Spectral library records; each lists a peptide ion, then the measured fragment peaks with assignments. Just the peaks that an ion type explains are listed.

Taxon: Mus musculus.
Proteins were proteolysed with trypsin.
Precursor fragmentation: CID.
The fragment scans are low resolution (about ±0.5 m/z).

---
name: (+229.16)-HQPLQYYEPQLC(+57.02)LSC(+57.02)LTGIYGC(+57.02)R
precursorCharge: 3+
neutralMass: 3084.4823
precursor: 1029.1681
mz_array: [392.11, 498.94, 555.14, 556.05, 644.89, 725.18, 726.18, 757.59, 814.13, 826.17, 827.17, 894.12, 899.15, 939.15, 950.62, 985.03, 994.19, 1074.04, 1099.31, 1130.87, 1159.35, 1172.50, 1181.06, 1186.35, 1187.37, 1209.56, 1266.48, 1288.41, 1289.50, 1348.06, 1456.46, 1459.38, 1460.40]
intensity_array: [8, 10, 33, 11, 26, 27, 11, 13, 23, 20, 8, 26, 30, 7, 32, 11, 30, 10, 13, 37, 8, 10, 30, 20, 11, 10, 100, 29, 26, 48, 7, 10, 10]
ion: ["y3", "b6(2+)", "y4", "y4+i", "b8(2+)", "y6", "y6+i", "b10(2+)", "b11(2+)", "y7", "y7+i", "b12(2+)", "y15(2+)", "y8", "b13(2+)", "b14-18(2+)", "b14(2+)", "b15(2+)", "y9", "b16(2+)", "b7", "b17-17(2+) or b17-18(2+)", "b17(2+)", "y10", "y10+i", "b18(2+)", "b19(2+)", "b8", "b8+i", "b20(2+)", "b22(2+)", "y12", "y12+i"]
Probability correct: 0.99

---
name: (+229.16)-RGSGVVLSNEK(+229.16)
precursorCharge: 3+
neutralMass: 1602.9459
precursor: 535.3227
mz_array: [376.28, 393.22, 449.80, 493.43, 505.27, 509.28, 529.68, 550.47, 615.00, 619.27, 706.22, 707.21]
intensity_array: [60, 13, 24, 27, 15, 12, 100, 13, 21, 13, 18, 10]
ion: ["y1", "b6(2+)", "b7(2+)", "b8(2+)", "y2", "y7(2+)", "parent-18(3+)", "b9(2+)", "b10(2+)", "y3", "y4", "y4+i"]
Probability correct: 0.99

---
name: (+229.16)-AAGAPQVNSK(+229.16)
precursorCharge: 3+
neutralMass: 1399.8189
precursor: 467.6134
mz_array: [289.26, 338.83, 363.23, 376.20, 377.20, 412.81, 451.30, 461.72, 463.14, 500.23, 501.25, 513.31, 560.26, 577.23, 578.17, 676.27, 725.23, 726.41]
intensity_array: [2, 7, 10, 7, 1, 36, 8, 100, 9, 10, 1, 15, 3, 15, 3, 3, 9, 2]
ion: ["y3(2+)", "y4(2+)", "b6(2+)", "y1", "y1+i", "b7(2+)", "y6(2+)", "parent-18(3+)", "y2", "b4", "b4+i", "b9(2+)", "y3-17", "y3", "y3+i", "y4", "b6", "b6+i"]
Probability correct: 0.99